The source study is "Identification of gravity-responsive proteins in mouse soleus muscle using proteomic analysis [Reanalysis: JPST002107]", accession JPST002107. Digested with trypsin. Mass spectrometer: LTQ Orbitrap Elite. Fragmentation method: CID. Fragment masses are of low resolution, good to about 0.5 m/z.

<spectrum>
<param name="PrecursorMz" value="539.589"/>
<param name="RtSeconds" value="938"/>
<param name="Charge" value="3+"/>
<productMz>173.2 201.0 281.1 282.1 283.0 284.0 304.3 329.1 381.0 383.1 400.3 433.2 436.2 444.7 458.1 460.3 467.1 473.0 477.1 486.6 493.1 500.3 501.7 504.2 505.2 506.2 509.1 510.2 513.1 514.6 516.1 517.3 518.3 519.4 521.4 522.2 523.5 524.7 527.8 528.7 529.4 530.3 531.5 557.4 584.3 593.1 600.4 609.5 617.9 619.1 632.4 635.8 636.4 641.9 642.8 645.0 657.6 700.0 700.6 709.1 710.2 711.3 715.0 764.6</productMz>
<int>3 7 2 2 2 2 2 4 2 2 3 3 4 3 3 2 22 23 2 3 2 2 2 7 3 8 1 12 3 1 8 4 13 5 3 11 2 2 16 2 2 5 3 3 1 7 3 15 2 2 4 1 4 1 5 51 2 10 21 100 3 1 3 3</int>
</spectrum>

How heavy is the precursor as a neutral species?
1615.745 Da, from (m/z − 1.00728) × 3.

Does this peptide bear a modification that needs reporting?
Modifications to report: none.

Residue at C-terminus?
Arginine (R)

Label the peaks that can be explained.
y2 +ER at 304.3 | y3 +E at 433.2 | y4 +A at 504.2 | y5 +Q at 632.4 | y7^2+ +QK at 444.7 | y10^2+ +EAE at 609.5 | y11^2+ +A at 645.0 | y12^2+ +Q at 709.1 | y12^3+ at 473.0 | b2 +AE at 201.0 | b3 +Q at 329.1 | b4 +A at 400.3 | b10^2+ at 557.4 | y12-H2O^2+ at 700.0 | a2 at 173.2 | y13-H2O^3+ or y13-NH3^3+ at 510.2 | y4 13C at 505.2

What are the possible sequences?
AEQAEAEQKQAEER (near certain, 99%)

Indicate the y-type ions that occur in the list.
y2, y3, y4, y5, y7, y10, y11 and y12.